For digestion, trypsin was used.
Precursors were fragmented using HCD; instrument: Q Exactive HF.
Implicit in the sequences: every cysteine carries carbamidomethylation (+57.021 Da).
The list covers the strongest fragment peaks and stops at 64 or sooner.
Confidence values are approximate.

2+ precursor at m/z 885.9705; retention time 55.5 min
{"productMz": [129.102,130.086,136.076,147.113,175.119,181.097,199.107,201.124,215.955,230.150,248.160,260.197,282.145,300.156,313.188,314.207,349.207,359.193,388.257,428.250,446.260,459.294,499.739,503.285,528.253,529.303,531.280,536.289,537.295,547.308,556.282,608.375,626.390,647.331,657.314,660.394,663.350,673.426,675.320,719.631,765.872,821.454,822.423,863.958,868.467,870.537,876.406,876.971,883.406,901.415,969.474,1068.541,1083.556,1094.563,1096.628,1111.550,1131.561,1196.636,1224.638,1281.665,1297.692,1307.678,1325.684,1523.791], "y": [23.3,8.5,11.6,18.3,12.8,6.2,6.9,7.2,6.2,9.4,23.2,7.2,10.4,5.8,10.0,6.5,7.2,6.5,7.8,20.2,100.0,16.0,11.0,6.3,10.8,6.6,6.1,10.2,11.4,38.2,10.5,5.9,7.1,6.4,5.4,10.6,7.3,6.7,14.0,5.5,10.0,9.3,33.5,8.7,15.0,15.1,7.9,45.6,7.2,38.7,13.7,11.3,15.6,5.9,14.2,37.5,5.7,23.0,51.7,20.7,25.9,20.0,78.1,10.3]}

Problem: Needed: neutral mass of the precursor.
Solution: 1769.926 Da. Working: subtract the proton mass 1.00728 from the m/z, then multiply by 2.

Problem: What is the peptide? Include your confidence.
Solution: ENQRFPEPIITPTTK, probability 99%

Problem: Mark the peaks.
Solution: 129.102 [y1-H2O], 130.086 [y1-NH3], 147.113 [y1], 181.097 [int TP-H2O], 199.107 [int TP], 230.150 [y2-H2O], 248.160 [y2], 282.145 [int TPT-H2O], 300.156 [int TPT], 349.207 [y3], 428.250 [y4-H2O], 446.260 [y4], 499.739 [b8^2], 528.253 [b4], 529.303 [y5-H2O], 547.308 [y5], 556.282 [b9^2], 647.331 [a5], 657.314 [b5-H2O], 660.394 [y6], 663.350 [b11^2], 675.320 [b5], 821.454 [y14^2], 870.537 [y8], 876.971 [parent-H2O^2], 883.406 [b7-H2O], 901.415 [b7], 1083.556 [a9], 1096.628 [y10], 1111.550 [b9], 1196.636 [a10], 1224.638 [b10], 1297.692 [a11], 1307.678 [b11-H2O], 1325.684 [b11], 1523.791 [b13]

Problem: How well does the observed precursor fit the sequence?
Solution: Referenced to the computed m/z of 885.9729, the error is -2.7 ppm.